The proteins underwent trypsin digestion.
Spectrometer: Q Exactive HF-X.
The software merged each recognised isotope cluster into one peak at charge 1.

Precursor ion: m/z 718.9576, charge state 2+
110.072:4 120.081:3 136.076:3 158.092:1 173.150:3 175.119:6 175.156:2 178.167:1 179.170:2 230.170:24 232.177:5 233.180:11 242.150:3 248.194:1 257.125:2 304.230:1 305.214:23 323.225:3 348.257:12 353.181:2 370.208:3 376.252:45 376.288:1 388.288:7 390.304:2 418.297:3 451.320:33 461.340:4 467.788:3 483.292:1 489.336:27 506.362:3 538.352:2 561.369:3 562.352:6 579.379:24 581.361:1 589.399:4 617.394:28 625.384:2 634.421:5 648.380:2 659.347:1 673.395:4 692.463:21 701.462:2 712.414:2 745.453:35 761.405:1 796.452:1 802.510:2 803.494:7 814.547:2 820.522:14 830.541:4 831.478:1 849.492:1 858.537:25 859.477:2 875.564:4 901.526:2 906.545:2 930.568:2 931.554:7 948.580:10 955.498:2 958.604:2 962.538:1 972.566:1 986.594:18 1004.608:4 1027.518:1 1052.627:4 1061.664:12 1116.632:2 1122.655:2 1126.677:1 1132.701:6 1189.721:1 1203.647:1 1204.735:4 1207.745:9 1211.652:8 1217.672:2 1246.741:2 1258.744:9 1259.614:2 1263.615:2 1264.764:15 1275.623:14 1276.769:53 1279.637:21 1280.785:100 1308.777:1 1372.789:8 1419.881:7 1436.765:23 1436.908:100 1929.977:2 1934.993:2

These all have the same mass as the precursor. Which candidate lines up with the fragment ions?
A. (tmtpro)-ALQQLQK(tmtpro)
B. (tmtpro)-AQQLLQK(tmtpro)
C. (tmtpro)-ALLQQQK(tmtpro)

The answer is A.

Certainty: 99%
Fragment ions: 451.320: y1+; 579.379: y2+; 692.463: y3+; 820.522: y4+; 948.580: y5+; 1061.664: y6+; 376.252: b1+; 489.336: b2+; 617.394: b3+; 745.453: b4+; 858.537: b5+; 986.594: b6+; 561.369: y2-H2O+; 562.352: y2-NH3+; 802.510: y4-H2O+; 803.494: y4-NH3+; 931.554: y5-NH3+; 348.257: a1+; 461.340: a2+; 589.399: a3+; 830.541: a5+; 958.604: a6+; 1436.908: precursor+; 370.208: internal LQQ; 483.292: internal LQQL; 305.214: tag ion